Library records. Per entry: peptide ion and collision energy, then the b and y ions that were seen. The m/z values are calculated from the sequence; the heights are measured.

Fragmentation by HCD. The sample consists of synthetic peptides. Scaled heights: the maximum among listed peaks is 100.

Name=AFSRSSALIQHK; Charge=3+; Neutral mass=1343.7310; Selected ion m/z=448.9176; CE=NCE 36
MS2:
147.11 / 34 = y1+
219.11 / 9 = b2+
263.16 / 4 = y4++
284.17 / 100 = y2+
412.23 / 23 = y3+
462.25 / 8 = b4+
525.31 / 40 = y4+
549.28 / 3 = b5+
563.82 / 43 = y10++
636.31 / 43 = b6+
637.35 / 27 = y11++
638.40 / 13 = y5+
707.35 / 72 = b7+
820.43 / 26 = b8+
883.50 / 3 = y8+
933.52 / 2 = b9+

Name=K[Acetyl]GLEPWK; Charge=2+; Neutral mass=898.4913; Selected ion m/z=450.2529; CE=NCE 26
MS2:
147.11 / 44 = y1+
228.13 / 37 = b2+
333.19 / 15 = y2+
341.22 / 45 = b3+
430.24 / 100 = y3+
470.26 / 46 = b4+
559.29 / 20 = y4+
567.31 / 8 = b5+
672.37 / 32 = y5+
729.39 / 91 = y6+
753.39 / 13 = b6+

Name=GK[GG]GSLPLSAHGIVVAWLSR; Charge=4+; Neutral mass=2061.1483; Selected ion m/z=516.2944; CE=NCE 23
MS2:
175.12 / 2 = y1+
188.12 / 3 = y3++
262.15 / 23 = y2+
279.16 / 2 = b5++
281.16 / 21 = y4++
300.17 / 3 = b2+
316.68 / 15 = y5++
327.68 / 4 = b6++
357.19 / 1 = b3+
366.21 / 5 = y6++
375.24 / 49 = y3+
384.22 / 1 = b7++
411.56 / 1 = b12+++
444.22 / 1 = b4+
444.59 / 3 = b13+++
477.61 / 3 = b14+++
501.29 / 5 = b15+++
502.62 / 15 = y14+++
540.32 / 1 = y15+++
557.30 / 12 = b5+
560.30 / 1 = b11++
561.31 / 64 = y4+
563.31 / 7 = b16+++
569.33 / 1 = y10++
601.01 / 1 = b17+++
616.84 / 29 = b12++
632.35 / 41 = y5+
648.36 / 9 = y12++
654.36 / 1 = b6+
666.38 / 100 = b13++
704.91 / 6 = y13++
715.91 / 81 = b14++
731.42 / 8 = y6+
751.43 / 73 = b15++
753.43 / 18 = y14++
830.49 / 3 = y7+
844.47 / 17 = b16++

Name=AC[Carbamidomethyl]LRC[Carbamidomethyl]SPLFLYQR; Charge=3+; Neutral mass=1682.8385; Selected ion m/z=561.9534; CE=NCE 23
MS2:
175.12 / 4 = y1+
232.08 / 7 = b2+
233.62 / 2 = y3++
290.17 / 9 = y4++
303.18 / 9 = y2+
363.70 / 24 = y5++
374.67 / 14 = b6++
423.19 / 39 = b7++
466.24 / 100 = y3+
468.77 / 21 = y7++
479.73 / 50 = b8++
501.26 / 1 = b4+
553.27 / 50 = b9++
579.32 / 65 = y4+
609.81 / 20 = b10++
661.29 / 1 = b5+
670.35 / 5 = y10++
691.34 / 2 = b11++
726.39 / 88 = y5+
726.89 / 22 = y11++
748.32 / 21 = b6+
806.91 / 3 = y12++
839.48 / 9 = y6+
936.53 / 7 = y7+
958.46 / 29 = b8+
1105.53 / 9 = b9+
1218.61 / 1 = b10+

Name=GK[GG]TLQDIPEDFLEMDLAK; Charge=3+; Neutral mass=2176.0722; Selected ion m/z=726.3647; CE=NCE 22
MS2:
147.11 / 2 = y1+
218.15 / 2 = y2+
300.17 / 2 = b2+
331.23 / 1 = y3+
379.20 / 4 = b6++
401.21 / 1 = b3+
410.22 / 2 = y7++
435.74 / 6 = b7++
446.26 / 3 = y4+
483.75 / 2 = y8++
484.26 / 2 = b8++
514.30 / 2 = b4+
548.79 / 1 = b9++
577.30 / 6 = y5+
606.30 / 3 = b10++
642.36 / 5 = b5+
654.31 / 100 = y11++
679.83 / 7 = b11++
706.34 / 17 = y6+
710.86 / 3 = y12++
736.38 / 3 = b12++
757.38 / 20 = b6+
800.90 / 2 = b13++
819.43 / 11 = y7+
832.40 / 1 = y14++
870.47 / 43 = b7+
966.50 / 4 = y8+
1081.52 / 5 = y9+
1096.56 / 1 = b9+
1210.57 / 3 = y10+
1211.59 / 4 = b10+
1307.62 / 20 = y11+
1358.66 / 1 = b11+

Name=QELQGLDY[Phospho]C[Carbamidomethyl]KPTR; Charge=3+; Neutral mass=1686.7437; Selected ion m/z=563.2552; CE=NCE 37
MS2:
175.12 / 16 = y1+
187.11 / 1 = y3++
251.16 / 1 = y4++
258.11 / 10 = b2+
276.17 / 6 = y2+
331.18 / 5 = y5++
371.19 / 5 = b3+
373.22 / 100 = y3+
452.69 / 23 = y6++
501.31 / 23 = y4+
510.20 / 28 = y7++
566.75 / 12 = y8++
595.26 / 27 = y9++
661.35 / 25 = y5+
715.83 / 2 = y11++
904.37 / 18 = y6+
1019.40 / 31 = y7+
1132.49 / 3 = y8+
1189.51 / 15 = y9+

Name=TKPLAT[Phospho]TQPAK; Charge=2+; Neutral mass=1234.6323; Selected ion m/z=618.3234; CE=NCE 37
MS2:
147.11 / 32 = y1+
218.15 / 8 = y2+
230.15 / 48 = b2+
315.20 / 100 = y3+
443.26 / 11 = y4+
503.75 / 48 = y9++
544.31 / 35 = y5+
796.36 / 18 = y7+
1006.50 / 53 = y9+

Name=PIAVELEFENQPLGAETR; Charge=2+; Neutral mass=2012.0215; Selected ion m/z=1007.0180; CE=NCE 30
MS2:
175.12 / 7 = y1+
211.14 / 54 = b2+
276.17 / 25 = y2+
282.18 / 100 = b3+
381.25 / 31 = b4+
405.21 / 12 = y3+
476.25 / 6 = y4+
510.29 / 38 = b5+
533.27 / 24 = y5+
623.38 / 16 = b6+
646.35 / 4 = y6+
743.40 / 82 = y7+
752.42 / 14 = b7+
871.46 / 14 = y8+
899.49 / 4 = b8+
985.51 / 35 = y9+
1028.53 / 3 = b9+
1114.55 / 27 = y10+
1261.62 / 44 = y11+
1270.63 / 3 = b11+
1390.66 / 30 = y12+
1503.74 / 18 = y13+
1632.79 / 13 = y14+
1731.85 / 5 = y15+
1802.89 / 5 = y16+

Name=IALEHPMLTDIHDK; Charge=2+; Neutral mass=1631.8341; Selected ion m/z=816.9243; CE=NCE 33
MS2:
147.11 / 6 = y1+
185.13 / 34 = b2+
262.14 / 33 = y2+
298.21 / 18 = b3+
399.20 / 49 = y3+
427.26 / 10 = b4+
512.28 / 37 = y4+
535.27 / 7 = y9++
561.29 / 2 = b10++
564.31 / 53 = b5+
603.80 / 18 = y10++
627.31 / 8 = y5+
661.37 / 3 = b6+
668.32 / 3 = y11++
686.36 / 3 = b12++
724.86 / 7 = y12++
728.36 / 13 = y6+
743.87 / 10 = b13++
760.38 / 7 = y13++
792.41 / 5 = b7+
841.44 / 9 = y7+
905.49 / 5 = b8+
972.48 / 11 = y8+
1006.54 / 2 = b9+
1069.53 / 100 = y9+
1121.57 / 30 = b10+
1206.59 / 14 = y10+
1234.65 / 13 = b11+
1335.64 / 4 = y11+
1371.71 / 1 = b12+
1448.72 / 2 = y12+

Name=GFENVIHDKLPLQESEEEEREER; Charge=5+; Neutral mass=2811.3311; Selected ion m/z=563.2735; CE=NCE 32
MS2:
175.12 / 18 = y1+
205.10 / 41 = b2+
295.16 / 8 = y4++
304.16 / 28 = y2+
359.68 / 31 = y5++
424.20 / 10 = y6++
433.20 / 3 = y3+
488.72 / 21 = y7++
553.24 / 13 = y8++
553.92 / 49 = y13+++
591.61 / 3 = y14+++
596.76 / 64 = y9++
634.31 / 3 = y15+++
661.28 / 82 = y10++
672.66 / 8 = y16+++
718.35 / 79 = y5+
725.31 / 82 = y11++
756.04 / 23 = y18+++
781.85 / 36 = y12++
789.06 / 8 = y19+++
830.38 / 100 = y13++
886.92 / 10 = y14++
950.97 / 13 = y15++
1008.48 / 15 = y16++

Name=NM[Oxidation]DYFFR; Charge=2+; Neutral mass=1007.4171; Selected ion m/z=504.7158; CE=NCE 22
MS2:
175.12 / 14 = y1+
262.09 / 45 = b2+
322.19 / 25 = y2+
377.11 / 10 = b3+
447.69 / 26 = y6++
469.26 / 36 = y3+
540.18 / 5 = b4+
632.32 / 49 = y4+
687.24 / 2 = b5+
747.35 / 100 = y5+
834.31 / 2 = b6+
894.38 / 5 = y6+

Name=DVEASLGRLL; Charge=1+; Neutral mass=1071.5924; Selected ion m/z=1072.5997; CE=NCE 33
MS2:
215.10 / 10 = b2+
245.19 / 4 = y2+
344.15 / 21 = b3+
401.29 / 4 = y3+
415.18 / 20 = b4+
458.31 / 9 = y4+
502.21 / 20 = b5+
571.39 / 8 = y5+
615.30 / 5 = b6+
658.42 / 9 = y6+
672.32 / 4 = b7+
729.46 / 70 = y7+
828.42 / 42 = b8+
858.50 / 4 = y8+
941.51 / 14 = b9+
957.57 / 100 = y9+

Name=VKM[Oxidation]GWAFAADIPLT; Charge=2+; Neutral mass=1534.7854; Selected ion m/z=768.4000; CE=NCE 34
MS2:
120.07 / 2 = y1+
228.17 / 6 = b2+
233.15 / 18 = y2+
330.20 / 100 = y3+
375.21 / 2 = b3+
418.71 / 1 = b7++
432.23 / 1 = b4+
443.29 / 4 = y4+
454.23 / 3 = b8++
547.26 / 14 = b10++
603.80 / 1 = b11++
618.31 / 7 = b5+
689.34 / 9 = b6+
836.41 / 9 = b7+
907.45 / 7 = b8+
978.49 / 6 = b9+
1093.51 / 33 = b10+
1161.59 / 2 = y11+
1206.60 / 17 = b11+